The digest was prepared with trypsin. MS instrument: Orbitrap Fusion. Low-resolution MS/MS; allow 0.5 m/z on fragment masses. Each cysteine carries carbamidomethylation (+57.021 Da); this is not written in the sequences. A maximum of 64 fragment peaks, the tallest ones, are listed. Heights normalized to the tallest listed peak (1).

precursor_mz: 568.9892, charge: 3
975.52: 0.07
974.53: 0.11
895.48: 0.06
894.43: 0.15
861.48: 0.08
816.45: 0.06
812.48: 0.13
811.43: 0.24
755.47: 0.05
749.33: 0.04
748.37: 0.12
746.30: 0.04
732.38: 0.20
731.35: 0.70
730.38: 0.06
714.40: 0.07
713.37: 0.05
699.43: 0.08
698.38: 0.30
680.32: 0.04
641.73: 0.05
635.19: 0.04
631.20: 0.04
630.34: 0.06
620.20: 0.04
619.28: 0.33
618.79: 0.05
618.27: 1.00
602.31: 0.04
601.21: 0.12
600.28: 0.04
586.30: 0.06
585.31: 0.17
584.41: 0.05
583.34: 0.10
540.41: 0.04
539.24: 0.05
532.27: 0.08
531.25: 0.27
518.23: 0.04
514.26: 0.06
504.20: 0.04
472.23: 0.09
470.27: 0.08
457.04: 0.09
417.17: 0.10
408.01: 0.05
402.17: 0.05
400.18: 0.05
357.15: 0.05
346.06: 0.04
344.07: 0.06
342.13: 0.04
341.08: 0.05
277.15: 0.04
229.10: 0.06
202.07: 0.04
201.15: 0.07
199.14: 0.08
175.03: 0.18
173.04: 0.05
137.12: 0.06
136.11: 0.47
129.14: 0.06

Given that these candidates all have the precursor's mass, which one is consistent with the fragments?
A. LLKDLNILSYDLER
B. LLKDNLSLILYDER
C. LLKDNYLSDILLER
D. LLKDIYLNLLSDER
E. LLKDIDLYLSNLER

LLKDIDLYLSNLER, labeled E. Matched b and y ions per candidate: 7 for A, 4 for B, 6 for C, 8 for D and 12 for E.

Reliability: 99%
Fragment assignments: immonium Y = 136.11; y1 = 175.03; a2 = 199.14; y3-17 = 400.18; y3 = 417.17; b4 = 470.27; y8(2+) = 504.20; y4-17 = 514.26; y4 = 531.25; y4+i = 532.27; b5 = 583.34; b5+i = 584.41; y5-18 = 600.28; y5-17 = 601.21; y5-17+i = 602.31; y5 = 618.27; b6-18 = 680.32; b6 = 698.38; b6+i = 699.43; y6-18 = 713.37; y6 = 731.35; y6+i = 732.38; b7 = 811.43; b7+i = 812.48; y7 = 894.43; y7+i = 895.48; b8 = 974.53; b8+i = 975.52